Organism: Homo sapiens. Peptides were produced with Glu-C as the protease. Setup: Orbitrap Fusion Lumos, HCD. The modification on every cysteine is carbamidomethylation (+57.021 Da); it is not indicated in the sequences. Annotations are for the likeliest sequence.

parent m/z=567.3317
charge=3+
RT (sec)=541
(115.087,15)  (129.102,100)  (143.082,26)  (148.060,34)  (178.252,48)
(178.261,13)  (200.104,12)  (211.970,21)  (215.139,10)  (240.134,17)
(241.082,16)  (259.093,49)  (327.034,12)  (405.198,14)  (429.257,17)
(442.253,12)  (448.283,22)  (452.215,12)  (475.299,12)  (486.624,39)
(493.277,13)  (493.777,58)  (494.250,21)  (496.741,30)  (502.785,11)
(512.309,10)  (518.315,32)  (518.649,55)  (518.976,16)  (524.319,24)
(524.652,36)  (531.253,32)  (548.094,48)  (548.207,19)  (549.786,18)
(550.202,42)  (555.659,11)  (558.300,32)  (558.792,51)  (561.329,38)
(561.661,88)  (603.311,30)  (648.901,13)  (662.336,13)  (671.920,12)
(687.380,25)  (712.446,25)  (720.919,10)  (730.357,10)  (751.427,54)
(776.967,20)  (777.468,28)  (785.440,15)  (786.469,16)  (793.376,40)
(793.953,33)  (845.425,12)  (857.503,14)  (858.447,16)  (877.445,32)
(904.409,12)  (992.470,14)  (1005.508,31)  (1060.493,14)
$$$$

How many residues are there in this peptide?
A total of 13 residues.

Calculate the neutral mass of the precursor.
1698.973 Da, the result of (m/z minus 1.00728) times 3.

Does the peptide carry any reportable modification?
No reportable modification.

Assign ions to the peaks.
y1 = 148.060, y3 = 405.198, y10²⁺ = 671.920, y10³⁺ = 448.283, y11³⁺ = 486.624, y12²⁺ = 793.953, b7²⁺ = 442.253, b11²⁺ = 712.446, b12²⁺ = 776.967, y2-H2O = 259.093, y11-NH3²⁺ = 720.919, y12-NH3²⁺ = 785.440, a2 = 215.139, precursor-H2O³⁺ = 561.329, precursor-NH3³⁺ = 561.661, b12²⁺+i = 777.468

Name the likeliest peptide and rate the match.
IEDRQKLKRKKEE
Conf.: 0.99